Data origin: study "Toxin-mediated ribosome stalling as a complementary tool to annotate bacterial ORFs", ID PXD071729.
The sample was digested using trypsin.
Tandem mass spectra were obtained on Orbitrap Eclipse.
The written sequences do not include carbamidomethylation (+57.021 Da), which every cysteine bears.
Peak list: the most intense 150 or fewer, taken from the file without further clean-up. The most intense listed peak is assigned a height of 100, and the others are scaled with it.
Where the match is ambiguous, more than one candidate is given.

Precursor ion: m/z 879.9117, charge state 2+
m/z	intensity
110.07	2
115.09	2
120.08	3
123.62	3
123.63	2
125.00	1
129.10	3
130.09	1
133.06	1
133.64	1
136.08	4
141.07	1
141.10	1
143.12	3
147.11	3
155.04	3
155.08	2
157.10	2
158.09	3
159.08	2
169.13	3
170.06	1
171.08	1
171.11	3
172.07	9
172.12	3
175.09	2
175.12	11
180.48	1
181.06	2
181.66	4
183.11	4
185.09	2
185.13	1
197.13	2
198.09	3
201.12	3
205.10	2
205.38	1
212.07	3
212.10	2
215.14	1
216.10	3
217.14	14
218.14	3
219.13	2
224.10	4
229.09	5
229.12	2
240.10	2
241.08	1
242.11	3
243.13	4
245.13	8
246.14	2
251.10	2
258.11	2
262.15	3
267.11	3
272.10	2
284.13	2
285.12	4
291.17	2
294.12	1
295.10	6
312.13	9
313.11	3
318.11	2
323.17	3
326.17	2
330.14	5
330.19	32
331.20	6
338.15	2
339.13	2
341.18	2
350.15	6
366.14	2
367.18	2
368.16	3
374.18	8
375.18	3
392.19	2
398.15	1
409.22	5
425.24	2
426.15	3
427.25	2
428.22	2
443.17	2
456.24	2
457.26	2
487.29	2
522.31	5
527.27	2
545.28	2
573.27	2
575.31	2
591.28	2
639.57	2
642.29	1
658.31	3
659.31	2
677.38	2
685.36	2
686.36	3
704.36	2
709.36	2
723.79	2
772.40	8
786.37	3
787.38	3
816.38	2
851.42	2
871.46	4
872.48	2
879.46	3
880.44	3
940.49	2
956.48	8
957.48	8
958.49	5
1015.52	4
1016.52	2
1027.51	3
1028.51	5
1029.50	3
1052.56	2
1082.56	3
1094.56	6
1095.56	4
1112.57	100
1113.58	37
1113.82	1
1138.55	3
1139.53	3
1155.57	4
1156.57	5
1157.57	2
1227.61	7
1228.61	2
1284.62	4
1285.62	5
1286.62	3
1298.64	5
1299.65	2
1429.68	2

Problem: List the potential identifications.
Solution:
* NGGTMADPGSVSYLFSR - 99%

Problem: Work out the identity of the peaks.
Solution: 1112.57 (y10) | 1113.58 (y10 13C) | 175.12 (y1) | 312.13 (b4-H2O) | 172.07 (b2) | 772.40 (y6) | 1227.61 (y11) | 1094.56 (y10-H2O) | 330.14 (b4) | 522.31 (y4) | 409.22 (y3) | 1298.64 (y12) | 229.09 (b3) | 136.08 (imm(Y)) | 1095.56 (y10-H2O 13C) | 224.10 (PGS-H2O internal) | 1015.52 (y9) | 871.46 (y7) | 120.08 (imm(F)) | 158.09 (y1-NH3) | 155.04 (b2-NH3) | 262.15 (y2) | 313.11 (b4-NH3) | 198.09 (GGT-H2O internal) | 242.11 (PGS internal) | 216.10 (GGT internal) | 212.07 (b3-NH3) | 1228.61 (y11 13C) | 392.19 (y3-NH3) | 1299.65 (y12 13C) | 1016.52 (y9 13C) | 591.28 (PGSVSY internal) | 251.10 (SY internal) | 940.49 (y8-H2O) | 155.08 (PG internal) | 685.36 (y5) | 1429.68 (y13) | 443.17 (b5-H2O) | 341.18 (PGSV internal) | 318.11 (MAD internal) | 159.08 (GT internal) | 141.07 (GT-H2O internal)
Looks chimeric with: MLEVEQAGIQMAGHSR (2+, m/z 878.93): 245.13 (b2) | 374.18 (b3) | 527.27 (y5) | 658.31 (y6) | 786.37 (y7) | 956.48 (y9) | 1027.51 (y10) | 1155.57 (y11)